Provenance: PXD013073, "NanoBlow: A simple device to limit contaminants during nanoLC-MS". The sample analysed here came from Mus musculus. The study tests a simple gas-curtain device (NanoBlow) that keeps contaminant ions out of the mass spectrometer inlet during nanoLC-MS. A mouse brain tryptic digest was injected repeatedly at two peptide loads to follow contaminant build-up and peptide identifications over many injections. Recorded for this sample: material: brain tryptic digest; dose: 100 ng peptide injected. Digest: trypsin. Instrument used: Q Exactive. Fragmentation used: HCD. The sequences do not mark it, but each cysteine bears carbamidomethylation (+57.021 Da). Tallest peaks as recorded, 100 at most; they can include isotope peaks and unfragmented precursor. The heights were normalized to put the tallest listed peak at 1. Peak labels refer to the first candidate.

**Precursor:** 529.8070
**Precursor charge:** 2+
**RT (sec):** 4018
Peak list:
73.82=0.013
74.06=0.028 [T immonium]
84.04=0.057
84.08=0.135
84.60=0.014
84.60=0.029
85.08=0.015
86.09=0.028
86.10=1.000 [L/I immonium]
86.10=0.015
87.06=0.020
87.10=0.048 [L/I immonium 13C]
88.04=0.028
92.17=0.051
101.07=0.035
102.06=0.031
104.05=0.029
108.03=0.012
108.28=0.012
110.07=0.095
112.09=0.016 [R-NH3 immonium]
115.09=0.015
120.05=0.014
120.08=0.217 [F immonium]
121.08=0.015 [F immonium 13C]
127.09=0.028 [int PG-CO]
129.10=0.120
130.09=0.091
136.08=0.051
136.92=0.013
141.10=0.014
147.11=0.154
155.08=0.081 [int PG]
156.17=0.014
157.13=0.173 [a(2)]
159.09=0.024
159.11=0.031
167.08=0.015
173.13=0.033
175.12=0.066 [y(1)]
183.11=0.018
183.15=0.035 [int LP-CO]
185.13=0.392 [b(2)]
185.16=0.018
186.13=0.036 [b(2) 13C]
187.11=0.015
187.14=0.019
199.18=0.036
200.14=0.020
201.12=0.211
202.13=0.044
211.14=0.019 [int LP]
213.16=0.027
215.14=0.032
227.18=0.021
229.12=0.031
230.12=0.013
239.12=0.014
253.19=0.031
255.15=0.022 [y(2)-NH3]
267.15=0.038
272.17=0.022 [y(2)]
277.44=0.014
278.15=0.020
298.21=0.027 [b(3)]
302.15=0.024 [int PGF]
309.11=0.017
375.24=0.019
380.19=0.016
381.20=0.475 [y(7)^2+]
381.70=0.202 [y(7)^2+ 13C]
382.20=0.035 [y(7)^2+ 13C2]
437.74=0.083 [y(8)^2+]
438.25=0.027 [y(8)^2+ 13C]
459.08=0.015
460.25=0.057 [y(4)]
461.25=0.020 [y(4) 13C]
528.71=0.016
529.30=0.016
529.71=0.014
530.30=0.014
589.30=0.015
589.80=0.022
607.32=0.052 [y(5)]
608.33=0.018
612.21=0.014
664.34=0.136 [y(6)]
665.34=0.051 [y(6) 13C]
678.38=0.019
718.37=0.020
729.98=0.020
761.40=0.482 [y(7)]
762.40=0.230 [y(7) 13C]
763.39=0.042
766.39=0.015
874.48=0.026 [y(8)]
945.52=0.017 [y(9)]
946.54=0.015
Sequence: LALPGFSTPR (99%)
Formula: C49H79N13O13
Monoisotopic mass: 1057.5920 Da
Backbone bonds with an ion: 8 of 9
Protein: Arf-GAP with SH3 domain, ANK repeat and PH domain-containing protein 1 (Asap1, Q9QWY8)
Precursor neutral mass: 1057.599 Da
Residues the ladder does not order: S7-T8